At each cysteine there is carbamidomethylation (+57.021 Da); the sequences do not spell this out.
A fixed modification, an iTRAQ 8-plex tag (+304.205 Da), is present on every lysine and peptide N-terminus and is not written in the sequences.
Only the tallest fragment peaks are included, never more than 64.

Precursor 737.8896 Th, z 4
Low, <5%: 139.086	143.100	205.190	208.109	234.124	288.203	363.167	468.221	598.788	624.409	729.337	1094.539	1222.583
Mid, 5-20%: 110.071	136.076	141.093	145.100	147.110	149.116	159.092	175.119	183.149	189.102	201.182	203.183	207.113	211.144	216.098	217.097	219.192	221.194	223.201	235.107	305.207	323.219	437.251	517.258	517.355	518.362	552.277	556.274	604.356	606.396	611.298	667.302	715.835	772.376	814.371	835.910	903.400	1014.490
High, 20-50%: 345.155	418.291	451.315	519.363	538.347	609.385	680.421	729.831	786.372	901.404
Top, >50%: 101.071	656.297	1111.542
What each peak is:
imm(Q): 101.071
b8++: 656.297
b9++: 729.831
b10++: 786.372
y1: 451.315
y4: 680.421
y3: 609.385
y2: 538.347
b11++: 835.910
b6++: 517.258
imm(H): 110.071
imm(Y): 136.076
b7++: 598.788
Rank 1: AQHNYDYDFIVIGGGSGGLAASK
Posterior probability: 90%
Calculated mass: 2947.5289 Da
Precursor mass error: +0.1 ppm
Explained intensity: 34%
Source protein: thioredoxin-disulfide reductase (NADPH) (C7M84_005499, A0A3R7N326)
Protein positions: 107-129
Protein's organism: Penaeus vannamei
Neutral mass: 2947.529 Da
Residues whose order the peaks leave open: A1-D6, I12-L19

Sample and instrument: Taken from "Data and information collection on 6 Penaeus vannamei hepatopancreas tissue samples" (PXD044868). The sample was taken from Penaeus vannamei. Conditions of this sample: material: hepatopancreas; treatment: white spot syndrome virus infection; time: 12 h post infection. The proteins underwent trypsin digestion. Mass spectrometer: Q Exactive HF.